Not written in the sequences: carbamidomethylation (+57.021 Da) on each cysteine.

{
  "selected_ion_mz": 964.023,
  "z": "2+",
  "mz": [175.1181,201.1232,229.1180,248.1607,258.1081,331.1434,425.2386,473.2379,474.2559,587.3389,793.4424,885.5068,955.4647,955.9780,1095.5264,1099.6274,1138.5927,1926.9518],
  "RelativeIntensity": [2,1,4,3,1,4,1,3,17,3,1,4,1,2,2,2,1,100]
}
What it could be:
- DLITQEQTIANILPETK (confidence 0.90)
Modifications: none | Formula: C84H143N21O30 | Calculated monoisotopic mass: 1926.0310 Da | Share of listed intensity explained: 23% | Bond coverage: 6 of 16 | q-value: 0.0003 | Source protein: Endoribonuclease Dcr-1-like (LOC113508936, A0A7E5X5P0) | Residues: 1847-1863 | Taxon: Trichoplusia ni | Residues whose order the peaks leave open: D1-L2, I3-Q7, T8-I9, A10-I12, P14-E15, T16-K17
Annotation:
201.1232,a2
229.1180,b2
248.1607,y2
425.2386,b4-H2O
474.2559,y4
587.3389,y5
885.5068,y8
1099.6274,y10

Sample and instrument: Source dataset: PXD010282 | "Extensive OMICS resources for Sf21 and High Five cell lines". Species listed for the study: Spodoptera frugiperda and Trichoplusia ni. Digest: trypsin. Fragment peaks have been charge-reduced to 1+ wherever their charge could be determined.